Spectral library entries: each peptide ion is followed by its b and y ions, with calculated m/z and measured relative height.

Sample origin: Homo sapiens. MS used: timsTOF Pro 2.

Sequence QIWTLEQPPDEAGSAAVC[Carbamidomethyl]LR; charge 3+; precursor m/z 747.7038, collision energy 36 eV
242.150|217 b2+
388.708|231 y7++
428.229|371 b3+
448.234|510 y3+
452.737|818 y9++
529.277|196 b4+
547.302|168 y4+
574.772|490 y11++
618.339|503 y5+
623.298|448 y12++
642.361|357 b5+
671.825|1000 y13++
689.376|566 y6+
771.404|706 b6+
776.408|70 y7+
833.430|357 y8+
899.462|587 b7+
904.467|252 y9+
996.515|196 b8+
1148.536|315 y11+
1208.595|224 b10+
1245.589|189 y12+
1342.642|294 y13+

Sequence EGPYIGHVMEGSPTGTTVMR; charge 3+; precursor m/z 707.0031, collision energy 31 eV
306.159|130 y2+
405.228|183 y3+
427.214|176 b8++
431.726|1000 y8++
447.187|284 b4+
475.242|198 y9++
492.734|166 b9++
506.276|245 y4+
560.271|169 b5+
568.274|122 y11++
585.766|158 b11++
607.323|309 y5+
617.293|76 b6+
629.282|40 b12++
664.345|464 y6+
754.352|284 b7+
765.392|521 y7+
780.369|194 y15++
836.911|83 y16++
853.420|162 b8+
862.445|723 y8+
907.425|219 b18++
918.443|86 y17++
949.477|40 y9+
966.969|137 y18++
984.461|36 b9+
1006.499|216 y10+
1113.503|36 b10+
1135.541|130 y11+
1170.525|115 b11+
1257.557|176 b12+
1266.582|90 y12+

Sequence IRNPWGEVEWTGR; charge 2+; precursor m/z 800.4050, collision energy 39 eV
270.192|704 b2+
384.235|876 b3+
519.267|1000 y4+
648.310|432 y5+
667.367|346 b5+
747.378|691 y6+
853.432|284 b7+
876.421|136 y7+
933.442|136 y8+
952.500|123 b8+
1081.542|556 b9+
1216.575|457 y10+
1267.622|259 b10+
1330.617|580 y11+
1368.670|148 b11+
1425.691|309 b12+
1486.719|420 y12+

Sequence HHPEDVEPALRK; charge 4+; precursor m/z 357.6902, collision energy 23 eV
303.214|133 y2+
308.627|693 b5++
416.298|1000 y3+
487.335|880 y4+
616.247|347 b5+

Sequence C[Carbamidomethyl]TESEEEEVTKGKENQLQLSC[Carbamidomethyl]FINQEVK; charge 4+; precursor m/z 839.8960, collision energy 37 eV
246.181|267 y2+
262.086|419 b2+
375.224|238 y3+
391.128|200 b3+
439.243|733 y7++
478.160|371 b4+
503.282|476 y4+
519.258|1000 y8++
562.774|409 y9++
617.325|314 y5+
619.316|800 y10++
683.345|705 y11++
690.285|981 b12++
730.409|295 y6+
739.887|324 y12++
865.288|628 b7+
877.478|476 y7+
994.331|200 b8+
1018.018|295 y17++
1037.508|438 y8+
1060.476|95 b18++
1124.541|229 y9+
1132.589|495 y19++
1160.534|552 b20++
1237.625|95 y10+
1240.549|457 b21++
1365.683|238 y11+
1598.769|314 y27++

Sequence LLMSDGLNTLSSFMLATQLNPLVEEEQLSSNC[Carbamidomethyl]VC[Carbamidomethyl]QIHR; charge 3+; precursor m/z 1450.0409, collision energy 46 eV
553.320|676 y4+
1058.555|1000 b10+
1099.520|381 y18++
1145.587|114 b11+
1213.084|248 y20++
1232.619|343 b12+
1277.113|295 y21++
1327.637|724 y22++
1363.155|133 y23++
1485.218|467 y25++
1510.728|95 b14+
1558.752|209 y26++
1645.784|124 y28++

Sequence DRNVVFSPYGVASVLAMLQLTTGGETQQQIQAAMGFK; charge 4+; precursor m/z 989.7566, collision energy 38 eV
482.243|1000 y4+
485.247|556 b4+
617.814|741 b11++
624.317|876 y6+
625.322|839 y11++
696.849|148 b13++
731.383|506 b6+
752.376|629 y7+
802.925|704 b15++
838.444|629 b16++
898.436|123 y17++
954.978|568 y18++
960.506|259 b18++
1024.535|161 b19++
1075.549|370 y20++
1081.077|469 b20++
1121.577|198 y10+
1135.553|161 b10+
1176.588|556 y22++
1282.664|123 y24++
1593.769|148 y15+

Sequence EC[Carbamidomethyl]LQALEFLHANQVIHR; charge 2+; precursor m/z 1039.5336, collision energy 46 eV
403.165|1000 b3+
425.262|333 y3+
531.223|400 b4+
602.260|613 b5+
715.344|533 b6+
766.432|480 y6+
837.469|600 y7+
974.528|280 y8+
991.455|133 b8+
1087.612|653 y9+
1234.680|507 y10+
1363.723|160 y11+
1476.807|173 y12+
1675.903|133 y14+

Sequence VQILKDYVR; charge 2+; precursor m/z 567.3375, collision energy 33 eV
228.134|448 b2+
274.187|432 y2+
341.218|672 b3+
437.251|344 y3+
552.278|787 y4+
680.373|831 y5+
697.424|120 b6+
793.457|1000 y6+
906.541|546 y7+
1034.599|120 y8+

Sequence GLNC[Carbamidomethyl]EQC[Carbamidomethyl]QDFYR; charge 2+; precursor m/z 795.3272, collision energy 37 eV
338.182|1000 y2+
445.186|333 b4+
485.251|782 y3+
574.229|264 b5+
600.278|264 y4+
702.288|172 b6+
728.336|126 y5+
888.367|276 y6+
1016.425|115 y7+
1105.404|253 b9+
1145.468|632 y8+
1305.499|253 y9+
1419.542|793 y10+

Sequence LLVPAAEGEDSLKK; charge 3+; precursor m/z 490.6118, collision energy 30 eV
227.175|524 b2+
275.208|167 y2+
388.292|250 y3+
475.324|369 y4+
524.269|405 y10++
572.796|1000 y11++
590.351|167 y5+
719.393|393 y6+
776.415|881 y7+
905.457|798 y8+
976.495|595 y9+
1047.532|714 y10+
1144.584|821 y11+

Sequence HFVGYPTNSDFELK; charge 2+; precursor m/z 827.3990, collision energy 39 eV
260.197|200 y2+
285.135|511 b2+
384.203|794 b3+
389.239|111 y3+
441.224|280 b4+
536.308|351 y4+
604.288|1000 b5+
651.335|260 y5+
701.341|120 b6+
738.367|223 y6+
802.388|120 b7+
852.410|223 y7+
916.431|123 b8+
953.457|37 y8+
1003.463|171 b9+
1050.510|546 y9+
1118.490|131 b10+
1213.573|169 y10+
1265.559|223 b11+
1270.595|769 y11+
1369.663|431 y12+
1394.601|80 b12+
1507.685|60 b13+
1516.732|166 y13+